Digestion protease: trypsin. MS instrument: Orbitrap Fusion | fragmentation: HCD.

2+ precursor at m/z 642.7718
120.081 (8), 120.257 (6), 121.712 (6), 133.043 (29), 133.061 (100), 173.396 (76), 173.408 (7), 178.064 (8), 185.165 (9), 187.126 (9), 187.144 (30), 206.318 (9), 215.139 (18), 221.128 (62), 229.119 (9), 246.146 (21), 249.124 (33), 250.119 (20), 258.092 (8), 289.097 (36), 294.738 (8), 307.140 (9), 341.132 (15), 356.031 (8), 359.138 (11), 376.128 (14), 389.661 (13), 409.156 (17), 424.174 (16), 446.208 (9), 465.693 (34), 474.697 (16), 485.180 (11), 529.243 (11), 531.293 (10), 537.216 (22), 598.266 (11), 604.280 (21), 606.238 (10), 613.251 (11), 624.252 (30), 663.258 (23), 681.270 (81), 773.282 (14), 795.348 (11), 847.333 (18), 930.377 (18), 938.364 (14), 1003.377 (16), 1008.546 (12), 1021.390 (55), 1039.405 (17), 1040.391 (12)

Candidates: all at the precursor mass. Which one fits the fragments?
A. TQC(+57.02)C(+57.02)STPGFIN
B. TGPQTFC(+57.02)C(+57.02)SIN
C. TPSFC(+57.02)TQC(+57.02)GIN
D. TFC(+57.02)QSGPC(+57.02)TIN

Choice D, TFC(+57.02)QSGPC(+57.02)TIN.

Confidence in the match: 0.99
Fragment assignments: 120.08 is F immonium, 133.04 is C(cam) immonium, 133.06 is y1, 187.14 is internal-TI-28, 215.14 is internal-TI, 221.13 is a2, 229.12 is y2-17, 246.15 is y2, 249.12 is b2, 258.09 is internal-PC(+57.02), 289.10 is internal-C(+57.02)Q, 341.13 is internal-PC(+57.02)T-18, 359.14 is internal-PC(+57.02)T, 376.13 is internal-C(+57.02)QS, 409.16 is b3, 537.22 is b4, 604.28 is y5, 606.24 is b5-18, 624.25 is b5, 663.26 is b6-18, 681.27 is b6, 938.36 is b8, 1021.39 is b9-18, 1039.41 is b9